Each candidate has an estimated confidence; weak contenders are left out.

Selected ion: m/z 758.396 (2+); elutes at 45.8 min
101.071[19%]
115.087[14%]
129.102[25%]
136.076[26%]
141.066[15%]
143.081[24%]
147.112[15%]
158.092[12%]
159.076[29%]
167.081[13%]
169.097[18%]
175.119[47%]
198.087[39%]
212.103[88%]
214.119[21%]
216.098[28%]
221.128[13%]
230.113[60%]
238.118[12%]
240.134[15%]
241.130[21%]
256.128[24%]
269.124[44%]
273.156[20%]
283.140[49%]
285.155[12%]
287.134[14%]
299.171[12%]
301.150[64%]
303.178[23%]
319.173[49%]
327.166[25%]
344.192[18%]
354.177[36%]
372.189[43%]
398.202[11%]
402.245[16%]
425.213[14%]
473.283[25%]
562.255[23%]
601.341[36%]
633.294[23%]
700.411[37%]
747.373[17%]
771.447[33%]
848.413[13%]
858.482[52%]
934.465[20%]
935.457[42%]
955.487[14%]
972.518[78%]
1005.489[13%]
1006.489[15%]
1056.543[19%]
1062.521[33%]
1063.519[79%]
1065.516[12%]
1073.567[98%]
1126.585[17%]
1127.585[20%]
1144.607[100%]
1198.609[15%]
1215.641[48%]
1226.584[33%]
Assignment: ASAAAATNSAVQAVQR
Match confidence: firm, 99%
Could also be: none in contention
Theoretical neutral mass: 1514.7801 Da
Share of listed intensity explained: 70%
Bonds covered: 14 of 15
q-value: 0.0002
Source protein: Uncharacterized protein (D9Q98_008985, A0A9D4TGZ0)
Position in protein: 512-527
Measured neutral mass: 1514.777 Da
Peak labels: 101.071: imm(Q); 115.087: AA-CO internal; 141.066: b2-H2O; 143.081: AA internal; 158.092: y1-NH3; 159.076: b2; 175.119: y1; 198.087: TN-H2O internal; 212.103: b3-H2O; 214.119: AAA internal; 216.098: TN internal; 230.113: b3; 269.124: ATN-H2O internal; 273.156: a4; 283.140: b4-H2O; 285.155: AAAA internal; 287.134: ATN internal; 299.171: AVQ internal; 301.150: b4; 303.178: y2; 344.192: a5; 354.177: b5-H2O; 372.189: b5; 402.245: y3; 425.213: b6-H2O; 473.283: y4; 601.341: y5; 700.411: y6; 771.447: y7; 858.482: y8; 955.487: y9-NH3; 972.518: y9; 1056.543: y10-NH3; 1073.567: y10; 1126.585: y11-H2O; 1127.585: y11-NH3; 1144.607: y11; 1198.609: y12-NH3; 1215.641: y12

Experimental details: The biological source of the sample is Chlorella vulgaris. The study compares protein extraction from the green alga Chlorella vulgaris by classical microwave treatment and by a self-developed spark discharge (plasma), and looks at protein modifications to judge which method is gentler. Proteins were recovered from the supernatant and the pellet, processed either directly after treatment or after 2 h incubation on ice. Experimental condition: material: whole cells; treatment: spark discharge; extract: pellet; time: directly processed. Digestion of the proteins employed trypsin. These are HCD spectra acquired on Q Exactive.